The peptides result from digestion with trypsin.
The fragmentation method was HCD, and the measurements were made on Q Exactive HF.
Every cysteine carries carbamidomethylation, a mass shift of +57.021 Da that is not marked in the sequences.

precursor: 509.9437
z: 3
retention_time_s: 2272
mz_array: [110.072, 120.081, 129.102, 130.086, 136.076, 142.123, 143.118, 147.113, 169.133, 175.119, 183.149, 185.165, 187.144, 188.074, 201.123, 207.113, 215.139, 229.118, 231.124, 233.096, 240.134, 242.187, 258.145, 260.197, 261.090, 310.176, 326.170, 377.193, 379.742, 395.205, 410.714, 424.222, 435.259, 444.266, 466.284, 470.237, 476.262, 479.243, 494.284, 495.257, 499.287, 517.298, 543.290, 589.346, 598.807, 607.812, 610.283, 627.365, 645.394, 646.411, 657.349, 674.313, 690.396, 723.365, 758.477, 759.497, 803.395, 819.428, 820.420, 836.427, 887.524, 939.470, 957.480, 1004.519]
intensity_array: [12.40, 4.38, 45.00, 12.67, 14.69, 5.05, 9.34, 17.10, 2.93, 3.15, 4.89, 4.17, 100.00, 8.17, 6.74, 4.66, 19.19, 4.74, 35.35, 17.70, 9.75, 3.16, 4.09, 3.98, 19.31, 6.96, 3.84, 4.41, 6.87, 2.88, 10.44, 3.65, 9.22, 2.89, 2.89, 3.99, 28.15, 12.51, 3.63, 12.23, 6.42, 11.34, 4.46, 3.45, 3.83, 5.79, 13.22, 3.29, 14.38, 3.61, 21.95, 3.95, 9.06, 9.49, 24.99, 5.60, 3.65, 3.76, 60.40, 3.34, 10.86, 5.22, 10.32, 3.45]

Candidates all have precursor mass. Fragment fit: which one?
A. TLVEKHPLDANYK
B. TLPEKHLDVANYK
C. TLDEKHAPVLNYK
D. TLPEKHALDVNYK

Option A, TLVEKHPLDANYK.

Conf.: 0.99
Explained peaks: 147.113 [y1] | 310.176 [y2] | 424.222 [y3] | 495.257 [y4] | 610.283 [y5] | 723.365 [y6] | 820.420 [y7] | 410.714 [y7++] | 957.480 [y8] | 479.243 [y8++] | 543.290 [y9++] | 607.812 [y10++] | 657.349 [y11++] | 476.262 [y12+++] | 215.139 [b2] | 129.102 [y1-H2O] | 130.086 [y1-NH3] | 803.395 [y7-NH3] | 939.470 [y8-H2O] | 470.237 [y8-H2O++] | 598.807 [y10-H2O++] | 690.396 [b6-H2O] | 187.144 [a2] | 201.123 [internal VE-CO] | 229.118 [internal VE] | 240.134 [internal EK-H2O] | 258.145 [internal EK] | 326.170 [internal PLD] | 377.193 [internal EKH-H2O] | 395.205 [internal EKH] | 674.313 [internal PLDANY] | 110.072 [H immonium] | 136.076 [Y immonium]